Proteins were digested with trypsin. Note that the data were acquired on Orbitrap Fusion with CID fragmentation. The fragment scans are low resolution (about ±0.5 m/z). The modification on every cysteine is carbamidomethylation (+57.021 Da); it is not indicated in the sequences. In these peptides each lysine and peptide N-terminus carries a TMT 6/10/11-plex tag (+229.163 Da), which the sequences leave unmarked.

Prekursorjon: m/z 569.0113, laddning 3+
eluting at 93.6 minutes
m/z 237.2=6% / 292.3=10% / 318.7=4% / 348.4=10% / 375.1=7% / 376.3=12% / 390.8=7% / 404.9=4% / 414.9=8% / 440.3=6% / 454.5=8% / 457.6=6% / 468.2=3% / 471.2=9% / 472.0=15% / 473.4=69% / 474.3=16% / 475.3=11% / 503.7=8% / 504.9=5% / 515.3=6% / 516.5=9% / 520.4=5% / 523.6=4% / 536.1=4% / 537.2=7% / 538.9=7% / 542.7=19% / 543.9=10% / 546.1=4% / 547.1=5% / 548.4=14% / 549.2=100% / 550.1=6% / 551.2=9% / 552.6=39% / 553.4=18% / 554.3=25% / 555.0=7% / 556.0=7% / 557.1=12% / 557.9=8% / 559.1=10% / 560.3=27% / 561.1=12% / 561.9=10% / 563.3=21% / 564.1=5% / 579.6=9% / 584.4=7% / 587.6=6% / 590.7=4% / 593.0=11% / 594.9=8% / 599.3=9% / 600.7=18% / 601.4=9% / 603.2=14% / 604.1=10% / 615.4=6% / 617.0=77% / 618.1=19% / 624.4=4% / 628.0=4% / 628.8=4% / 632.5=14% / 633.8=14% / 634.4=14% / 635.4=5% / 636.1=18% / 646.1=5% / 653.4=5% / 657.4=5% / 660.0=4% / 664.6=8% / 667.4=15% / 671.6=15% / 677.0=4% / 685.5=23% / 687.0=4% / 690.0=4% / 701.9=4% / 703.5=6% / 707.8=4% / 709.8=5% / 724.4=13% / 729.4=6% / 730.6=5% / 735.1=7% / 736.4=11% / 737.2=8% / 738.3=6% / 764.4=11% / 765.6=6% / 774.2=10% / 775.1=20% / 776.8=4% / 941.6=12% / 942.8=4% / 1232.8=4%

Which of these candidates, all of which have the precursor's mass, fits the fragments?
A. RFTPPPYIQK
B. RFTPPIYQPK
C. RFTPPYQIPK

Answer: B
Ion matches (b and y): 8 for A, 14 for B and 10 for C.

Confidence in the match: 98%
Fragment annotation: 376.3 is y1, 473.4 is y2, 601.4 is y3, 764.4 is y4, 634.4 is b3, 414.9 is b5^2, 941.6 is b6, 471.2 is b6^2, 552.6 is b7^2, 1232.8 is b8, 617.0 is b8^2, 584.4 is y3-NH3, 515.3 is b2-H2O, 563.3 is parent-H2O^3, 474.3 is y2 M+1, 635.4 is b3 M+1, 765.6 is y4 M+1